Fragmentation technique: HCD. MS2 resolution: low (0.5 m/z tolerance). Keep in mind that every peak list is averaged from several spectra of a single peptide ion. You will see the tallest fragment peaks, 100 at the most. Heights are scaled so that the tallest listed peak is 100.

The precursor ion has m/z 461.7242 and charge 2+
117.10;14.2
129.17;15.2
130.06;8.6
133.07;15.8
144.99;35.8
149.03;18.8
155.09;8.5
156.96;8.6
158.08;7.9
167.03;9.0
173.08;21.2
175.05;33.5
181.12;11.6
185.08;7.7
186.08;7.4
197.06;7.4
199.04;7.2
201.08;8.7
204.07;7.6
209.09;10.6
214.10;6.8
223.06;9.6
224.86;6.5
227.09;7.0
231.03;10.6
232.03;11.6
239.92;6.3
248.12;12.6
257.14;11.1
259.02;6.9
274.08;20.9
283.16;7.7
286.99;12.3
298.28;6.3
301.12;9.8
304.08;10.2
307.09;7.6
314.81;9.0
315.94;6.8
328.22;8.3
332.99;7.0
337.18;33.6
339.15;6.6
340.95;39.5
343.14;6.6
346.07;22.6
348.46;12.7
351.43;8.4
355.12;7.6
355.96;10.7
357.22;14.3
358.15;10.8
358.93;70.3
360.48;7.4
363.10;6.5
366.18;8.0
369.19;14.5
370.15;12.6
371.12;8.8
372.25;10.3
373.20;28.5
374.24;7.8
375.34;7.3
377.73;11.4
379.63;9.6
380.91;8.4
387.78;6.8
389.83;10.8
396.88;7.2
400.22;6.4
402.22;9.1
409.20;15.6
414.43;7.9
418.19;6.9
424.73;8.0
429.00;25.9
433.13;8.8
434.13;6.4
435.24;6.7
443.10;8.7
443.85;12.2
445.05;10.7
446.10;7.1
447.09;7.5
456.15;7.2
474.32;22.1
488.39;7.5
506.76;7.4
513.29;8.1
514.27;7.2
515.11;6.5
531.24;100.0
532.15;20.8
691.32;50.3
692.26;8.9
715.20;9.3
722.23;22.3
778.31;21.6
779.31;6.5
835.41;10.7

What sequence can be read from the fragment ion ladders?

Precursor m/z 461.7242 at 2+ works out to 921.434 Da neutral mass.

Beginning at water plus a proton (19.018), read the y ions from the C-terminus:
y1 175.05: +156.03 = R
y2 274.08: +99.03 = V
y3 373.20: +99.12 = V
y4 474.32: +101.12 = T
y5 531.24: +56.92 = G
y ion 691.32: +160.08 = tentatively C + G, order unknown
y ion 778.31: +86.99 = S
y ion 835.41: +57.10 = G
From the last y ion up to MH+: 87.03 = S

b ions read from the N-terminal end; the starting point is a proton (1.007):
b2 144.99: +143.98 = tentatively G + S, order unknown
b3 232.03: +87.04 = S

Reading, N- to C-terminus: SGS[gap 160.08]GTVVR (unresolved stretches are given as masses).

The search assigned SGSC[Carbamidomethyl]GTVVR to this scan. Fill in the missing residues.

160.08 Da is C[Carbamidomethyl], whose residues add up to 160.031.
The peptide's calculated mass is 921.434 Da.

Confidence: very high
Fragment annotation:
m/z 117.10: a_2
m/z 144.99: b_2
m/z 175.05: y_1
m/z 204.07: a_3
m/z 214.10: b_3-H2O
m/z 232.03: b_3
m/z 257.14: y_2-NH3 or y_5-H2O 2+
m/z 274.08: y_2
m/z 337.18: y_6-H2O 2+
m/z 373.20: y_3
m/z 374.24: y_3 13C
m/z 389.83: y_7 2+
m/z 418.19: y_8 2+
m/z 456.15: y_4-H2O
m/z 474.32: y_4
m/z 513.29: y_5-H2O
m/z 531.24: y_5
m/z 691.32: y_6
m/z 692.26: y_6 13C
m/z 778.31: y_7
m/z 779.31: y_7 13C
m/z 835.41: y_8